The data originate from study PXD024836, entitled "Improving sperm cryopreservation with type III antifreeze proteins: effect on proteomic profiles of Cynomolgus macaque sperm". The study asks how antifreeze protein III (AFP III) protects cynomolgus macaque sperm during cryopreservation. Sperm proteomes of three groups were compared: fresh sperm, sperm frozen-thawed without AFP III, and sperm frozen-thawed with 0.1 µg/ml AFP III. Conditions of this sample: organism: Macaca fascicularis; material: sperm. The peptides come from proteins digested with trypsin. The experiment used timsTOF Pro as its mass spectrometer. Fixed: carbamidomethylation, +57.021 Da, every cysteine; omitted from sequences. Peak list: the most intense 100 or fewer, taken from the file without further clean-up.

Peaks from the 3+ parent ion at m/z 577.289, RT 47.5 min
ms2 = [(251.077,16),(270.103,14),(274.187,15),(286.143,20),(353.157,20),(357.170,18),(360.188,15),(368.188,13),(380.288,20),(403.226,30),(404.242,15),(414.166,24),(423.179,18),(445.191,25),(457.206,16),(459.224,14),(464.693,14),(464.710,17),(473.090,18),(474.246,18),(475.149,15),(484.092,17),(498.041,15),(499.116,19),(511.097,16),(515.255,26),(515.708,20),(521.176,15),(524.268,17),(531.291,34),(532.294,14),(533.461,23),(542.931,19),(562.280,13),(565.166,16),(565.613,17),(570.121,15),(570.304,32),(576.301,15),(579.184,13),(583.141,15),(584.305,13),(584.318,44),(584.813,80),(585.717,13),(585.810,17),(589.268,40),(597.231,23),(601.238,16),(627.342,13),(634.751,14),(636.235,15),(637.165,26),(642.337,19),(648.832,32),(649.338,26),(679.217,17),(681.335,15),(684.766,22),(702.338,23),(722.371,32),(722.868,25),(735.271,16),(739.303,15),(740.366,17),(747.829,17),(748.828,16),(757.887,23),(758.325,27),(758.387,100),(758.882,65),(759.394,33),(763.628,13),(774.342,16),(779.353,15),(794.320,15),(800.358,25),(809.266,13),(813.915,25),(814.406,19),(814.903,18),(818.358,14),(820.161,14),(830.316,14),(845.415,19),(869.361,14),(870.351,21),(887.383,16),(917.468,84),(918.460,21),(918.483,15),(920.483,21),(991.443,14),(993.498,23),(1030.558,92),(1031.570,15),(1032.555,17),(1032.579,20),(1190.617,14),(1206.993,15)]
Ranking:
  SQAFEHLCLLQEVR - high
Elemental formula: C75H120N22O23S; Matched intensity: 22%; Backbone bonds with an ion: 9 of 13; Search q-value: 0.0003; Neutral mass: 1728.845 Da; Specificity: one end was not made by the enzyme; Residues the ladder does not order: S1-Q2, C8-L10, V13-R14
Annotated peaks: b3-NH3 (270.10) | y2 (274.19) | y3 (403.23) | y4 (531.29) | y4 isotope (532.29) | y9(2+) (584.32) | y5-NH3 (627.34) | y10(2+) (648.83) | y10(2+) isotope (649.34) | y11(2+) (722.37) | y11(2+) isotope (722.87) | y12(2+) (757.89) | y7 (917.47) | y8 (1030.56) | y8 isotope (1031.57)